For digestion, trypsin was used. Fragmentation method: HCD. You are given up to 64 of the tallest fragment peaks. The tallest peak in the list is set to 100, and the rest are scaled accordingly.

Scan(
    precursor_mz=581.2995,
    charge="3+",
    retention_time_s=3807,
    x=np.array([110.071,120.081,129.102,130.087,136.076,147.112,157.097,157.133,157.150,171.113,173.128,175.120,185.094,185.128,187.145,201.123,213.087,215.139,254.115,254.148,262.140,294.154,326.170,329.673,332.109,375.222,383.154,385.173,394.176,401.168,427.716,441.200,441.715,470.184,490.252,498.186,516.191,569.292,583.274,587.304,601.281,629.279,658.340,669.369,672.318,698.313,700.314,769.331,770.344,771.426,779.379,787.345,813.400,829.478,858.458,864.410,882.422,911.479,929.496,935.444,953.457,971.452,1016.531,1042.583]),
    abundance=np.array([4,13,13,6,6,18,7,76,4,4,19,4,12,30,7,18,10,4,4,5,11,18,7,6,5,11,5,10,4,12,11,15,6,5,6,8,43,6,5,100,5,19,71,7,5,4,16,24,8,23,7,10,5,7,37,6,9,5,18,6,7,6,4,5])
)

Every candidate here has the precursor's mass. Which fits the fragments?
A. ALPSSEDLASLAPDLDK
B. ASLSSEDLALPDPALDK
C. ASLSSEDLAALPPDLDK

ALPSSEDLASLAPDLDK, choice A.

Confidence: 99%
Peak assignments: y1 = 147.112; y2 = 262.140; y3 = 375.222; y4 = 490.252; y5 = 587.304; y5^2+ = 294.154; y6 = 658.340; y6^2+ = 329.673; y7 = 771.426; y8 = 858.458; y9 = 929.496; y10 = 1042.583; y15^2+ = 779.379; b2 = 185.128; b7 = 700.314; b8 = 813.400; b10 = 971.452; y1-H2O = 129.102; y1-NH3 = 130.087; y5-H2O = 569.292; y9-H2O = 911.479; b10-H2O = 953.457; a2 = 157.133; a7 = 672.318; int. PS-CO = 157.097; int. SL-CO = 173.128; int. PS = 185.094; int. SL = 201.123; int. PD = 213.087; int. PDL = 326.170; int. SED = 332.109; int. PSSE = 401.168; int. PDLD = 441.200; int. PSSED = 516.191; int. PSSEDL = 629.279